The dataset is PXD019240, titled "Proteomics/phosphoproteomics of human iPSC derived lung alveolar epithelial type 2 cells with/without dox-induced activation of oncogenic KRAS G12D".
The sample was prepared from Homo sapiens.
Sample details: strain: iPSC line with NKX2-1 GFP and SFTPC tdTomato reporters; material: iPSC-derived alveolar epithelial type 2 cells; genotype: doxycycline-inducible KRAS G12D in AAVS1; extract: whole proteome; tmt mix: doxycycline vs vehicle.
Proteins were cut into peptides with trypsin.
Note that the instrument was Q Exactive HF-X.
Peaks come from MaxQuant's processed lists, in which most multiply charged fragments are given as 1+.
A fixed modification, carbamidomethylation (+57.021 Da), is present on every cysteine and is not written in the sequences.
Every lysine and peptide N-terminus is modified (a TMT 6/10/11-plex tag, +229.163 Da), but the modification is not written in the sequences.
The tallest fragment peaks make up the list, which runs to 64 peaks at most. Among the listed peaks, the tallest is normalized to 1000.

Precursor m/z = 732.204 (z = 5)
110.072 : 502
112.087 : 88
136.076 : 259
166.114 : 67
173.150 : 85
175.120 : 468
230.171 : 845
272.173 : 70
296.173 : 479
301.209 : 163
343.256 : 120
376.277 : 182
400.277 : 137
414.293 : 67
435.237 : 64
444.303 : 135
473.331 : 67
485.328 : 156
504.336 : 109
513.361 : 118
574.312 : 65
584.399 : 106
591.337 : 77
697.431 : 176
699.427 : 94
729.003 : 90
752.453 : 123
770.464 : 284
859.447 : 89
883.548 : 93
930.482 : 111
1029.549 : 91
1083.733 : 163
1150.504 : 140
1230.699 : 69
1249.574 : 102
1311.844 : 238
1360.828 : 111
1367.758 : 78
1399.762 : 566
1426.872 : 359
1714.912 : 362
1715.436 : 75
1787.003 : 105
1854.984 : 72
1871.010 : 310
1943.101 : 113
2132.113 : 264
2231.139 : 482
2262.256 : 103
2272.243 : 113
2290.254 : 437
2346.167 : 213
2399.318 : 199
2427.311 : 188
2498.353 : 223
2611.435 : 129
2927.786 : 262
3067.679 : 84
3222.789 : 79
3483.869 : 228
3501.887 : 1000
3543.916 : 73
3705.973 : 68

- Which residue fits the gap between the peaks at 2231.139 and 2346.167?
  The gap equals 115.028 and corresponds to aspartate (D), which has a residue mass of 115.027.

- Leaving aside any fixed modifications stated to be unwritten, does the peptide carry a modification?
  None.

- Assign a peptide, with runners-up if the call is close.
  AVIVKNIDDGTSDRPYSHALVAGIDRYPR (prob. 0.99)

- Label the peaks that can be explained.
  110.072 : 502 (imm H)
112.087 : 88 (imm R-NH3)
136.076 : 259 (imm Y)
166.114 : 67 (?)
173.150 : 85 (?)
175.120 : 468 (y1)
230.171 : 845 (tag ion)
272.173 : 70 (y2)
296.173 : 479 (y4^2+)
301.209 : 163 (b1)
343.256 : 120 (?)
376.277 : 182 (?)
400.277 : 137 (b2)
414.293 : 67 (?)
435.237 : 64 (y3)
444.303 : 135 (?)
473.331 : 67 (?)
485.328 : 156 (?)
504.336 : 109 (?)
513.361 : 118 (b3)
574.312 : 65 (y4-NH3)
584.399 : 106 (?)
591.337 : 77 (y4)
697.431 : 176 (?)
699.427 : 94 (?)
729.003 : 90 (?)
752.453 : 123 (?)
770.464 : 284 (?)
859.447 : 89 (y7-NH3)
883.548 : 93 (?)
930.482 : 111 (y8-NH3)
1029.549 : 91 (y9-NH3)
1083.733 : 163 (b6)
1150.504 : 140 (?)
1230.699 : 69 (y11)
1249.574 : 102 (?)
1311.844 : 238 (b8)
1360.828 : 111 (?)
1367.758 : 78 (y12)
1399.762 : 566 (?)
1426.872 : 359 (b9)
1714.912 : 362 (y15)
1715.436 : 75 (?)
1787.003 : 105 (b13)
1854.984 : 72 (?)
1871.010 : 310 (y16)
1943.101 : 113 (b14)
2132.113 : 264 (?)
2231.139 : 482 (y20)
2262.256 : 103 (a17)
2272.243 : 113 (b17-H2O)
2290.254 : 437 (b17)
2346.167 : 213 (y21)
2399.318 : 199 (a18)
2427.311 : 188 (b18)
2498.353 : 223 (b19)
2611.435 : 129 (b20)
2927.786 : 262 (?)
3067.679 : 84 (?)
3222.789 : 79 (b26)
3483.869 : 228 (?)
3501.887 : 1000 (?)
3543.916 : 73 (?)
3705.973 : 68 (?)

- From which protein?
  Large ribosomal subunit protein eL27 (RPL27, P61353), residues 23 to 51.

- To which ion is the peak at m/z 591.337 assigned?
  For m/z 591.337, the assignment is y4: the last 4 residues (RYPR), charge 1+.

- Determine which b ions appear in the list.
  b1, b2, b3, b6, b8, b9, b13, b14, b17, b18, b19, b20 and b26.

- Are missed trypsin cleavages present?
  Uncut after K5 and R26; total 2.